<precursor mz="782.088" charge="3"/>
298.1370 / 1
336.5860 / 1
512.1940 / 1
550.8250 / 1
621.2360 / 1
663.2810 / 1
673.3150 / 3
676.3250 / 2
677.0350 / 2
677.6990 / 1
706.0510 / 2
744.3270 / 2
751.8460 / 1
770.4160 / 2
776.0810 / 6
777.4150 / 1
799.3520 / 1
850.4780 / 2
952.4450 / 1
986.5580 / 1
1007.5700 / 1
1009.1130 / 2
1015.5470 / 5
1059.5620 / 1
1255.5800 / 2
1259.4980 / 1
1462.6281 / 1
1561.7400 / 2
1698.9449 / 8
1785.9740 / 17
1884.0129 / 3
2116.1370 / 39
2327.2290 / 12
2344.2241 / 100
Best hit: EVSGSVSPGTKSEVHTSKLVTSK
Confidence: tentative, 60%
Observed mass: 2343.242 Da
Annotated peaks: 298.14 = b3-18; 677.04 = y20^3; 706.05 = y21^3; 776.08 = prec-18^3; 986.56 = y19^2; 1698.94 = y16; 1785.97 = y17; 2116.14 = y21; 2344.22 = prec

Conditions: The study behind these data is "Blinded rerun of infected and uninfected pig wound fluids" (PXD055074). Source species: Sus scrofa domesticus. Experimental condition: material: wound fluid from dressing; time: 24 hours post infection (day 1); extract: endogenous peptides (30 kDa filtrate). Proteins were proteolysed with trypsin. Acquired on timsTOF HT.